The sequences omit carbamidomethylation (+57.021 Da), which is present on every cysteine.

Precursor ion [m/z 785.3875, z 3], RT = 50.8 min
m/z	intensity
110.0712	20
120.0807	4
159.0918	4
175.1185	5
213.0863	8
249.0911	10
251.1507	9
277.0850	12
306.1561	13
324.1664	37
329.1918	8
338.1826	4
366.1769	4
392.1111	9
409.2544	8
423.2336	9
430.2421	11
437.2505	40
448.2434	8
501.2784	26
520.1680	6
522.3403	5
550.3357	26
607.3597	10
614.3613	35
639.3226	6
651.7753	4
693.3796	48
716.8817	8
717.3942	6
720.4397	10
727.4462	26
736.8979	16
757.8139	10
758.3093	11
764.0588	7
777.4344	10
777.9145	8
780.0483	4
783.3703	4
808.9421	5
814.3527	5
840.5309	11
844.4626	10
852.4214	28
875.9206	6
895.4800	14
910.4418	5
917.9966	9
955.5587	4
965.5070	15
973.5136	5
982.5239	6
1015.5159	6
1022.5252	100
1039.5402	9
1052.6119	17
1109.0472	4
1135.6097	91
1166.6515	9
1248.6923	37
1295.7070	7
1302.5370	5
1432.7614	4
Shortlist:
1. M(ox)EDQFAALHENPDIIIATPGR (prob. 99%)
Elemental formula: C102H160N28O34S; Monoisotopic mass: 2353.1372 Da; Cleavages seen: 17 of 20; Species: Homo sapiens
Peak assignments:
y6: 614.3613
y7: 727.4462
y5: 501.2784
H immonium: 110.0712
y10: 1052.6119
b2: 277.0850
y4: 430.2421
b13++ isotope: 758.3093
y8: 840.5309
b13++: 757.8139
a2: 249.0911
y16++: 844.4626
y19++: 1039.5402
y11: 1166.6515
y17++: 917.9966
b3: 392.1111
y3: 329.1918
y13++: 716.8817
b2-CH4SO: 213.0863
precursor-CH4SO+++: 764.0588
y12: 1295.7070
b4: 520.1680
b14++: 814.3527
y1: 175.1185
b11: 1302.5370
y18-NH3++: 973.5136
y15++: 808.9421
F immonium: 120.0807
b11++: 651.7753
y13: 1432.7614
y9: 955.5587

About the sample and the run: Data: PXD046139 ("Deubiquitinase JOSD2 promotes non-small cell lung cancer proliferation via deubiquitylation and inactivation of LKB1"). organism=Homo sapiens. Sample details: material: cell lysate affinity pull-down. Protein cleavage by trypsin. Acquisition details: instrument Q Exactive Plus, fragmentation HCD.